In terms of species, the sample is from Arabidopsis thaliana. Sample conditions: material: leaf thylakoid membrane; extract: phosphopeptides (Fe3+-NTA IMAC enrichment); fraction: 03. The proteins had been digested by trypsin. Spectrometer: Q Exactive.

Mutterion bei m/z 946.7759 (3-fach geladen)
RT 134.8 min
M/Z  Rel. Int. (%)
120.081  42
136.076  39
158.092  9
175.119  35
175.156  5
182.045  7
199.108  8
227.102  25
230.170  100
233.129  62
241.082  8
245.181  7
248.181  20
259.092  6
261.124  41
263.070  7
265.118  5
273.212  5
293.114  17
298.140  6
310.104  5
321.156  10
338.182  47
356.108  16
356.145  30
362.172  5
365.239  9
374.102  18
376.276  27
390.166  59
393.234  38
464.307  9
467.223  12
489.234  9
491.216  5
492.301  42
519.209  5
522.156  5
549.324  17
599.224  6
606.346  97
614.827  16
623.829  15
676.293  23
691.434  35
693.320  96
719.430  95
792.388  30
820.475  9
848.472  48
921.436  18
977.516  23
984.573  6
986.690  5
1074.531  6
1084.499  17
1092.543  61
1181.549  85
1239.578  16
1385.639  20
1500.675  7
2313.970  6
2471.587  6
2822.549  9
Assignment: (tmt)-YVGGIEEDM(ox)VDGFPYEVPEEYR [99%]
Formula: C125[13C]4H185N26[15N]O43S
Intensity explained: 87%
Bonds covered: 19 of 21
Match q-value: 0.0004
Precursor neutral mass: 2837.306 Da
Stretches of unproven order: G12-F13, P18-E19
Fragment matches: 120.081 imm F, 136.076 imm Y, 158.092 y1-NH3, 175.119 y1, 199.108 int(PE-CO), 227.102 int(PE), 230.170 whole tag, 233.129 int(PY-CO), 241.082 int(EE-H2O), 259.092 int(EE), 261.124 int(PY), 263.070 int(DM(ox)), 265.118 int(YE-CO), 293.114 int(YE), 321.156 y2-NH3, 338.182 y2, 356.145 int(PEE), 365.239 a1, 390.166 int(PYE), 393.234 b1, 464.307 a2, 467.223 y3, 489.234 int(PYEV), 492.301 b2, 519.209 int(PEEY), 549.324 b3, 606.346 b4, 676.293 y5-NH3, 691.434 a5, 693.320 y5, 719.430 b5, 792.388 y6, 820.475 a6, 848.472 b6, 921.436 y7, 977.516 b7, 1074.531 b8-H2O, 1084.499 y8, 1092.543 b8, 1181.549 y9, 1239.578 b9, 1385.639 y11, 1500.675 y12